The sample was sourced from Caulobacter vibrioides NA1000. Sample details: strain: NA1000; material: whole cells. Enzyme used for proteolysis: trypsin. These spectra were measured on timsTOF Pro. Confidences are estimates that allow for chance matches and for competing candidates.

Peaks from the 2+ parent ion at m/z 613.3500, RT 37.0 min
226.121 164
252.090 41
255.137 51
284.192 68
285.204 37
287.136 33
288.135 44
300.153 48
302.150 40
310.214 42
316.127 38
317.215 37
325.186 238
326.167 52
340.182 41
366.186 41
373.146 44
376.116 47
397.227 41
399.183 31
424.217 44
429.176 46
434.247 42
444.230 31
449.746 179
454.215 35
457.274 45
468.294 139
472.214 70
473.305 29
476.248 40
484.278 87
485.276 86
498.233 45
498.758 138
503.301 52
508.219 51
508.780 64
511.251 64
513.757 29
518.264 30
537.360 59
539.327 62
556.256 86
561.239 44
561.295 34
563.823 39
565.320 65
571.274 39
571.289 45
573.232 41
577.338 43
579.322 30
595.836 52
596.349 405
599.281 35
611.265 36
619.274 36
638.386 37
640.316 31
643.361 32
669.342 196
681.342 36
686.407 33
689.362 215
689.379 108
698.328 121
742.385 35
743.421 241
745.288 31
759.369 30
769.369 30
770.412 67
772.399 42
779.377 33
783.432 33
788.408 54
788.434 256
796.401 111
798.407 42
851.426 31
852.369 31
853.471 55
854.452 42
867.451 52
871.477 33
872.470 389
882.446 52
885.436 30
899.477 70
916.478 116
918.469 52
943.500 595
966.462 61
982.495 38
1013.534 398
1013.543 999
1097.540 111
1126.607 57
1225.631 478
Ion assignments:
| m/z | ion |
|---|---|
| 317.22 | y3 |
| 503.30 | y4 |
| 689.36 | y6 |
| 788.43 | y7 |
| 916.48 | y8 |
| 1013.54 | y9 |
| 1126.61 | y10 |
| 563.82 | y10^2+ |
| 310.21 | b3 |
| 770.41 | y7-H2O |
| 899.48 | y8-NH3 |
| 449.75 | y8-H2O^2+ |
| 498.76 | y9-NH3^2+ |
| 577.34 | b6-NH3 |
| 325.19 | int. PQV |
| 511.25 | int. PQVGE |
Likeliest peptide: VIPQVGEWVAK
Posterior probability: 0.99
Explained intensity: 28% | Bonds covered: 7 of 10 | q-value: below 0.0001 | Protein: Ubiquinone/menaquinone biosynthesis C-methyltransferase UbiE (ubiE, B8GVY5) | Protein positions: 191-201 | Organism: Caulobacter vibrioides | Measured neutral mass: 1224.685 Da | Order not shown by the fragments: G6-E7, V9-K11
Probably co-isolated: AVLAEFGAPVPR/2 at m/z 613.85, with y4 468.29, b5 484.28, y5 539.33, y6 596.35, y7 743.42, y9 943.50